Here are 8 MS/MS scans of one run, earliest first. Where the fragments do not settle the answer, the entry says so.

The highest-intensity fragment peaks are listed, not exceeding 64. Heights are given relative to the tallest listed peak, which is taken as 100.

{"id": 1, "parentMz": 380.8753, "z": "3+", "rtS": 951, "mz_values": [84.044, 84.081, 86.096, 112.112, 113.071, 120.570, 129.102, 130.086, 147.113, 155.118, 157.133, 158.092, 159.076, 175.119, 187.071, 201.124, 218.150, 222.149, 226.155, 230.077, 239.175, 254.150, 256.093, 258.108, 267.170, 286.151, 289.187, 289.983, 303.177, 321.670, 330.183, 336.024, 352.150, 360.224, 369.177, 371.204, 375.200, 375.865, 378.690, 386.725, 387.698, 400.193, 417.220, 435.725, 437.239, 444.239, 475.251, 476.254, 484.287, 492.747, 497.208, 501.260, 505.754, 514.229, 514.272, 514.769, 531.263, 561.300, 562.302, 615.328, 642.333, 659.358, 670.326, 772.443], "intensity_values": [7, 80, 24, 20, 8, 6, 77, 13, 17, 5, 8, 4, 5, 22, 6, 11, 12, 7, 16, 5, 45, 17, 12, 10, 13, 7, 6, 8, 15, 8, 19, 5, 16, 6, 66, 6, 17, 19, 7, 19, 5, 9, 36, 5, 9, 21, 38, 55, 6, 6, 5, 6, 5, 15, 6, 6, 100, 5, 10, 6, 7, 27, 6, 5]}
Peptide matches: {"(+26.02)-LNDLKNNQR": "very likely"}
Protein match: Mitotic chromosome and X-chromosome-associated protein mix-1 (mix-1, Q09591)
Interpreted peaks:
84.044: Imm-Q-NH3
84.081: Imm-K-NH3
86.096: Imm-L/I
112.112: a1
158.092: y1-NH3
175.119: y1
226.155: a2
230.077: int ND
254.150: b2
286.151: y2-NH3
303.177: y2
321.670: y5-NH3++
330.183: y5++
352.150: b3-NH3
369.177: b3
375.200: prec-NH3+++
386.725: y6++
400.193: y3-NH3
417.220: y3
435.725: y7-NH3++
444.239: y7++
492.747: y8-NH3++
501.260: y8++
531.263: y4
642.333: y5-NH3
659.358: y5
772.443: y6

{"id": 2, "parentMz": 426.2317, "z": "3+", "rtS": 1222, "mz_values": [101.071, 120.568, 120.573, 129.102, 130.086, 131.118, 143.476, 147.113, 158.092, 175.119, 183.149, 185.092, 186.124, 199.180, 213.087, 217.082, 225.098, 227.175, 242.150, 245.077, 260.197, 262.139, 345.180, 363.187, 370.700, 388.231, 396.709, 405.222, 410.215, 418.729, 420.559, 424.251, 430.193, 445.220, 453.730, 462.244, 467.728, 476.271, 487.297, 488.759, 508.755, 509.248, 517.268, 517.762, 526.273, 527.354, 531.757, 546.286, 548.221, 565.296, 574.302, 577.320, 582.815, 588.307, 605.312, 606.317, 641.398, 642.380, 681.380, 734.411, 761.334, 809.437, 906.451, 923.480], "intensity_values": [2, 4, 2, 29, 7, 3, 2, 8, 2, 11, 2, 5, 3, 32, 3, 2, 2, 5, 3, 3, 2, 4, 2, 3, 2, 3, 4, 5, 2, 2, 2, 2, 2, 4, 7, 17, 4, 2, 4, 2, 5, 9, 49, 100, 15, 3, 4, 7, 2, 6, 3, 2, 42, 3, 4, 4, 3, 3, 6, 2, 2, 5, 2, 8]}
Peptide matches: {"GKDEIKELTDK picked at isotope +1": "very likely"}
Protein match: Mitotic chromosome and X-chromosome-associated protein mix-1 (mix-1, Q09591)
Interpreted peaks:
129.102: y1-H2O
130.086: y1-NH3
147.113: y1
186.124: b2
262.139: y2
345.180: y3-H2O
363.187: y3
430.193: b4
476.271: y4
565.296: b10++
605.312: y5
606.317: y5 isotope

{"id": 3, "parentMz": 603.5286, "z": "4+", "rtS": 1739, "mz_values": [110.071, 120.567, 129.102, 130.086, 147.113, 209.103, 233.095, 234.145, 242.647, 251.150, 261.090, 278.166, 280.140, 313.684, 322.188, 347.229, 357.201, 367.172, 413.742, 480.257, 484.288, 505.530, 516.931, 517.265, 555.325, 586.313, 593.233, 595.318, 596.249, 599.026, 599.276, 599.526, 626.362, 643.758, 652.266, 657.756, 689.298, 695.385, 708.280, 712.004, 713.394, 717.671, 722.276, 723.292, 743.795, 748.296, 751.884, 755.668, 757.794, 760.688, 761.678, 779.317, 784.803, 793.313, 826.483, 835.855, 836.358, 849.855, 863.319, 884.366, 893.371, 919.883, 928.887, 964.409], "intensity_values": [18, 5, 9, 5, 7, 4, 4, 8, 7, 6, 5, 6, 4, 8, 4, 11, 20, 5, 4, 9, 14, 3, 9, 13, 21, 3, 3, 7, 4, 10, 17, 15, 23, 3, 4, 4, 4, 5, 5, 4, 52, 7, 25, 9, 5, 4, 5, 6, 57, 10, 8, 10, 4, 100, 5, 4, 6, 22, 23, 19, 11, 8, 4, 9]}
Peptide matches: {"MEESRDDQH(+57.02)EEAALSAAHLSK": "likely"}
Interpreted peaks:
110.071: Imm-H
129.102: y1-H2O
130.086: y1-NH3
147.113: y1
209.103: int AH
233.095: a2
234.145: y2
242.647: y4++
251.150: int HL
261.090: b2
278.166: y5++
280.140: int AAH
313.684: y6++
322.188: int AHL
347.229: y3
357.201: y7++
367.172: int SAAH
413.742: y8++
484.288: y4
505.530: b12+++
516.931: y14+++
517.265: y14+++ isotope
555.325: y5
593.233: b9++
599.026: prec-H2O++++
599.276: prec-NH3++++
599.526: prec-NH3++++ isotope
626.362: y6
657.756: b10++
695.385: y7-H2O
713.394: y7
717.671: y19+++
722.276: b11++
748.296: b6
755.668: b20+++
757.794: b12++
760.688: y20+++
784.803: b13-NH3++
793.313: b13++
826.483: y8
849.855: b14++
863.319: b7
884.366: b15-H2O++
893.371: b15++
919.883: b16-H2O++
928.887: b16++
964.409: b17++

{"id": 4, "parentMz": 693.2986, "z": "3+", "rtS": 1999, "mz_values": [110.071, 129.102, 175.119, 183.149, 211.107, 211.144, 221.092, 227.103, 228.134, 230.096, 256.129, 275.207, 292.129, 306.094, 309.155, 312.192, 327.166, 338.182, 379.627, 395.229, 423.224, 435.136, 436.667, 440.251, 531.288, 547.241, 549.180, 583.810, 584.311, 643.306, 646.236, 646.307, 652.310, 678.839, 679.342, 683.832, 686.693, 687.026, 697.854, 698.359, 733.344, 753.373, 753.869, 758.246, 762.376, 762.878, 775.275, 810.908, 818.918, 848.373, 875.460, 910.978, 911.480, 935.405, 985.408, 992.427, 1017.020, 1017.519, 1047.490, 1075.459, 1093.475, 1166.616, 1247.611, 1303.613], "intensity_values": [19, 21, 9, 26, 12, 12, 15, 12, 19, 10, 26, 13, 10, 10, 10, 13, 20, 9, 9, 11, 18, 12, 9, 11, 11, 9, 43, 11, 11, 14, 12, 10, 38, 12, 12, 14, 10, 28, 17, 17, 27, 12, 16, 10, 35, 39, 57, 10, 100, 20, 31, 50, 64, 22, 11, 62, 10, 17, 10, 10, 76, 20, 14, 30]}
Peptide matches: {"C(+71.04)MENPEPITGSDSDENLR": "likely"}
Interpreted peaks:
175.119: y1
306.094: b2
312.192: int PIT
435.136: b3
531.288: y4
547.241: y10++
549.180: b4
643.306: y12-H2O++
646.236: b5
652.310: y12++
733.344: y6
758.246: b6-NH3
775.275: b6
848.373: y7
935.405: y8
985.408: b8
992.427: y9
1075.459: y10-H2O
1093.475: y10
1303.613: y12

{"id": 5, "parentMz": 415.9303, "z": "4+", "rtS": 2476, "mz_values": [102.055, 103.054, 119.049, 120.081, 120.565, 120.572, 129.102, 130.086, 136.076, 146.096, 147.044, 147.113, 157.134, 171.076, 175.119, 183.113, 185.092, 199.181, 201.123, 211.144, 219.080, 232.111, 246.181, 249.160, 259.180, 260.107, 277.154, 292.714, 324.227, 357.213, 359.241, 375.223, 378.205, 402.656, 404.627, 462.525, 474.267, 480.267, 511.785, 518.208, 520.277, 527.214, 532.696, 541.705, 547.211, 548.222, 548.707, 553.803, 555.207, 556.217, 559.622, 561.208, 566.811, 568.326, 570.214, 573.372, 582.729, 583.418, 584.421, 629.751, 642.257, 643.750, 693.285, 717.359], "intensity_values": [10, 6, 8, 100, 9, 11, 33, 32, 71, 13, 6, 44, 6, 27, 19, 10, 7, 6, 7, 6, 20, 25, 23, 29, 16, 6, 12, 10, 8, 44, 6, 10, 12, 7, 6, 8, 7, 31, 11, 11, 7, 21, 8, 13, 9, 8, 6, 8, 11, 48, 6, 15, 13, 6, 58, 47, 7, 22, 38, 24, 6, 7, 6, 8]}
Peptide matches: {"YLTTEGEYSGFEVK and a calcium ion in place of two protons (+37.947 Da), position not fixed by the fragments": "toss-up"}
Interpreted peaks:
102.055: Imm-E
120.081: Imm-F
129.102: y1-H2O
130.086: y1-NH3
136.076: Imm-Y
147.113: y1
246.181: y2
249.160: a2
277.154: b2
357.213: y3-H2O
375.223: y3
378.205: b3
518.208: y9-H2O++
527.214: y9++
582.729: y10-H2O++
642.257: y11++

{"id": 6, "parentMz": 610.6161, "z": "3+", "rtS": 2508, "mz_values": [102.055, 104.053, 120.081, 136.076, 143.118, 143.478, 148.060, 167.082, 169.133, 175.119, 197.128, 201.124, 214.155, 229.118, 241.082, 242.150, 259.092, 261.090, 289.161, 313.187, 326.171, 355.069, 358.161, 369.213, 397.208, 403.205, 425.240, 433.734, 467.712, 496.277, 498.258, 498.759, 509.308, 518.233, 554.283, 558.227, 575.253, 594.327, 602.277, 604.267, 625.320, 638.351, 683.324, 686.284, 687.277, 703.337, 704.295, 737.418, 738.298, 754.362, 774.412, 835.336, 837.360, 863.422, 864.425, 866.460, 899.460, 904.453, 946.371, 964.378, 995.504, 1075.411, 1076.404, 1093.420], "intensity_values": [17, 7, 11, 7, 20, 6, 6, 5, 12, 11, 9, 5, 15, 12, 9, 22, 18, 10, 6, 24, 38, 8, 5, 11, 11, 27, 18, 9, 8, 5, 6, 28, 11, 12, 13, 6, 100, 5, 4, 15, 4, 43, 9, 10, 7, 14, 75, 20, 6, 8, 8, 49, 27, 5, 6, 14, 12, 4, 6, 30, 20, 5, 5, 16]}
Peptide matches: {"(+57.02)-LAAPVEVEEMEGDNNR": "likely"}
Interpreted peaks:
102.055: Imm-E
104.053: Imm-M
143.118: a1
169.133: int PV-CO
175.119: y1
197.128: int PV
201.124: int VE-CO
214.155: a2
229.118: int VE
241.082: int EE-H2O
242.150: b2
259.092: int EE
261.090: int EM
289.161: y2
313.187: b3
326.171: int PVE
358.161: int EVE
397.208: int APVE
403.205: y3
425.240: int PVEV
509.308: b5
518.233: y4
554.283: int PVEVE
558.227: y5-NH3
575.253: y5
638.351: b6
683.324: int PVEVEE
686.284: y6-H2O
704.295: y6
737.418: b7
835.336: y7
866.460: b8
946.371: y8-H2O
964.378: y8
995.504: b9
1075.411: y9-H2O
1076.404: y9-H2O isotope
1093.420: y9

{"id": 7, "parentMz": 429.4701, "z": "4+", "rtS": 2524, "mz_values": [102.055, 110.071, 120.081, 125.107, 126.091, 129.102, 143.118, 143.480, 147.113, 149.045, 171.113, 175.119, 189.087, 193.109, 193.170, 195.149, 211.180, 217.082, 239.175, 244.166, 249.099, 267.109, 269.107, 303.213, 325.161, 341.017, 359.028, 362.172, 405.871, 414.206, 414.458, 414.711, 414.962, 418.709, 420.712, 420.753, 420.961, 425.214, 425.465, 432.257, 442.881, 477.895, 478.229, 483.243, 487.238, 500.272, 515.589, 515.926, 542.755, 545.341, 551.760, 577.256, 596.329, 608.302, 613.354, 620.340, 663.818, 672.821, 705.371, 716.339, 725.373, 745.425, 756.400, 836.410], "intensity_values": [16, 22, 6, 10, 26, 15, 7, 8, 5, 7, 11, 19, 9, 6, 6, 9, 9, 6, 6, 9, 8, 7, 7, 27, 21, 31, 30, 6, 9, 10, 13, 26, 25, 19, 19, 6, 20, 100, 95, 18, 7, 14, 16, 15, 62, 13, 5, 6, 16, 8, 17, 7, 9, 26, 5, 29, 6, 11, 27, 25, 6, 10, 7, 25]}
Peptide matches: {"(+42.01)-KLSELEHMC(+57.02)LEKR": "very likely"}
Protein match: Chromosome condensation protein dpy-27 (dpy-27, P48996)
Interpreted peaks:
102.055: Imm-E
110.071: Imm-H
143.118: a1
171.113: b1
175.119: y1
189.087: int SE-CO
217.082: int SE
249.099: int EH-H2O
267.109: int EH
269.107: int HM
303.213: y2
325.161: y7+++
405.871: y9+++
418.709: y6++
425.214: prec-NH3++++
425.465: prec-NH3++++ isotope
432.257: y3
477.895: y11+++
478.229: y7-H2O++
483.243: b4-NH3
487.238: y7++
500.272: b4
515.589: y12+++
515.926: y12+++ isotope
542.755: y8-H2O++
545.341: y4
551.760: y8++
577.256: b9-NH3++
596.329: b5-NH3
608.302: y9++
613.354: b5
663.818: y10-H2O++
672.821: y10++
705.371: y5
716.339: y11++
725.373: b6-NH3
836.410: y6

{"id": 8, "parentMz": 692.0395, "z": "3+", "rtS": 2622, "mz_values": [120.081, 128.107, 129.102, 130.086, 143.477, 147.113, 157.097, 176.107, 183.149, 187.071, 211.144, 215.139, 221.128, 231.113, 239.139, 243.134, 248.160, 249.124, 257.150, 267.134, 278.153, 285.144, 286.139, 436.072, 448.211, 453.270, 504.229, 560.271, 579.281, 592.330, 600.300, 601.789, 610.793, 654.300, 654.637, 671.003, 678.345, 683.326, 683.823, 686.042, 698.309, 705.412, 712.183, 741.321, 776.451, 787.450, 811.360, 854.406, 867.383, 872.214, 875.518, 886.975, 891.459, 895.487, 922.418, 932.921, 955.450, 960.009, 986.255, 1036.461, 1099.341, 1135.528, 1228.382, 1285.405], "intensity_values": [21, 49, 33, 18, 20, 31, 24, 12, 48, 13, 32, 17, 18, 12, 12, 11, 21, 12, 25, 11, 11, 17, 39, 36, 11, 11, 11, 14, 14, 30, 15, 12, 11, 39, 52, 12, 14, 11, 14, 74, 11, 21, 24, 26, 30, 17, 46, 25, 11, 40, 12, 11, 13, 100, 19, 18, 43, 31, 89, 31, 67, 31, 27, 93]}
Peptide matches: {"(+42.01)-IESEGLRKEDVAIGSSITK": "likely"}
Interpreted peaks:
128.107: a1
129.102: y1-H2O
130.086: y1-NH3
147.113: y1
248.160: y2
257.150: a2
267.134: b2-H2O
285.144: b2
286.139: int DVA
592.330: y6
600.300: b10++
686.042: prec-H2O+++
705.412: y7
776.451: y8
787.450: y15++
875.518: y9
886.975: y17-NH3++
895.487: y17++
960.009: y18++

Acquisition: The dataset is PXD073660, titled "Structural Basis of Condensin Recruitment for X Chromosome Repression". Species of origin: Caenorhabditis elegans. Recombinant proteins cross-linked with 0.5 mM BS3, cross-linked bands excised from SDS-PAGE, in-gel trypsin digest; Vanquish Neo with 50 cm µPAC Neo column, 60 min gradient; Orbitrap Ascend DDA, stepped HCD. Recorded for this sample: treatment: BS3 cross-linking; dose: 0.5 mM BS3; extract: in-gel trypsin digest of cross-linked bands. Protein digestion was performed with trypsin. Instrument of acquisition: Orbitrap Ascend.